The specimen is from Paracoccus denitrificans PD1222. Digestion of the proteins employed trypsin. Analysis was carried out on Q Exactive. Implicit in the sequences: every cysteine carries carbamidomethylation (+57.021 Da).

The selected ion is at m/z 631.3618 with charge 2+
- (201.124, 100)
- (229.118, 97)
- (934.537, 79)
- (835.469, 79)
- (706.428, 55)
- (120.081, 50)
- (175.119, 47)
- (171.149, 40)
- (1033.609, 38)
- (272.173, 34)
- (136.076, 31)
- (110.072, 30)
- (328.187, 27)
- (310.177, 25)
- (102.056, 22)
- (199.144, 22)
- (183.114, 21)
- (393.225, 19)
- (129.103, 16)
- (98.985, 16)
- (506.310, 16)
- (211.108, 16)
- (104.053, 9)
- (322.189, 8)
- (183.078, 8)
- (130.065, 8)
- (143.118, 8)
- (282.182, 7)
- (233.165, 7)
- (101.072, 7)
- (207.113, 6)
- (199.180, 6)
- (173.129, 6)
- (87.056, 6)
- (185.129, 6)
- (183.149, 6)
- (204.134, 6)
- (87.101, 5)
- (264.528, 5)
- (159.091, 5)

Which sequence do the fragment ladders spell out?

The precursor's neutral mass is 1260.709 Da, given m/z 631.3618 and charge 2+.

y ladder from the C-terminus, baseline water + proton = 19.018:
y1 175.119: +156.101 = R
y2 322.189: +147.070 = F
y3 393.225: +71.036 = A
y4 506.310: +113.085 = L/I
y6 706.428: +200.118 = perhaps L/I + S, or T + V (order unknown)
y7 835.469: +129.041 = E
y8 934.537: +99.068 = V
y9 1033.609: +99.072 = V
From the last y ion to the intact peptide (MH+): 228.11 = perhaps D + L/I, or E + V, or M + P (order unknown)

Reading the b ions from the N-terminus, with a proton (1.007) as the start:
b2 229.118: +228.111 = perhaps D + L/I, or E + V, or M + P (order unknown)
b3 328.187: +99.069 = V

These steps get as far as [228.111]VVE[200.118]LAFR, leaving the gaps open. I and L are not distinguished.

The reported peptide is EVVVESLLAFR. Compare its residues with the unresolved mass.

228.111 = EV (calculated 228.111)
200.118 = SL (calculated 200.116)
Its calculated mass is 1260.708 Da, and the precursor gives 1260.709.

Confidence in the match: 0.99
Explained peaks: 102.056 = a1, 120.081 = immonium F, 171.149 = internal-VV-CO, 175.119 = y1, 185.129 = internal-LA, 199.144 = internal-VV, 201.124 = a2, 211.108 = b2-H2O, 229.118 = b2, 310.177 = b3-H2O, 322.189 = y2, 328.187 = b3, 393.225 = y3, 506.310 = y4, 706.428 = y6, 835.469 = y7, 934.537 = y8, 1033.609 = y9